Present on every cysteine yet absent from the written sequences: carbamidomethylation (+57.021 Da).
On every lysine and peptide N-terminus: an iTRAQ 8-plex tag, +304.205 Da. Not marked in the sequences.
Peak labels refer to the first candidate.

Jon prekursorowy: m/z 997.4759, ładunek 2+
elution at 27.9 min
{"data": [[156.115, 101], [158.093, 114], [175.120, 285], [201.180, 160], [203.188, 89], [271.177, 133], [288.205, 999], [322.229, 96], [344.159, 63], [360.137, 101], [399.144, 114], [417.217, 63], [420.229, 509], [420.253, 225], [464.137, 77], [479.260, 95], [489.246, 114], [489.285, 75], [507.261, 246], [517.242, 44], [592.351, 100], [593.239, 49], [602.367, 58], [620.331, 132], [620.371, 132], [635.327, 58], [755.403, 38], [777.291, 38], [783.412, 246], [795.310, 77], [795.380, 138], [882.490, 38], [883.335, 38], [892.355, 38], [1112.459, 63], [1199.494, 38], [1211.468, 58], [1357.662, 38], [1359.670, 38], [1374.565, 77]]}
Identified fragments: 175.120 = y1 +R, 288.205 = y2 +I, 635.327 = y5 +TMD, 1374.565 = y11, 783.412 = b4, 882.490 = b5 +V, 158.093 = y1-NH3, 271.177 = y2-NH3, 517.242 = y4-NH3, 892.355 = y7-H2O, 592.351 = a3
Proposed sequence: DSLYVDSDCTMDIR
Probability: 90%
Chemical formula: C75[13C]7H132N21[15N]O31S2; Calculated mass: 1992.9075 Da; Error: +14.9 ppm; Matched intensity: 41%; Bonds covered: 6 of 13; From protein: Profilin-2 (Pfn2, Q9EPC6); Location: 76-89; Precursor neutral mass: 1992.937 Da; Residues the ladder does not order: D1-L3, D6-C9, T10-D12

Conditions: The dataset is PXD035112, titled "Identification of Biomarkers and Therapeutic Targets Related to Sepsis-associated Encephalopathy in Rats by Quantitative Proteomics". The sample under study is from Rattus norvegicus. Sample conditions: strain: Sprague-Dawley; material: whole brain tissue; time: 24 h after surgery; mixed groups: cecal ligation and puncture sepsis and sham surgery. The protease here was trypsin. Analysis was carried out on TripleTOF 5600.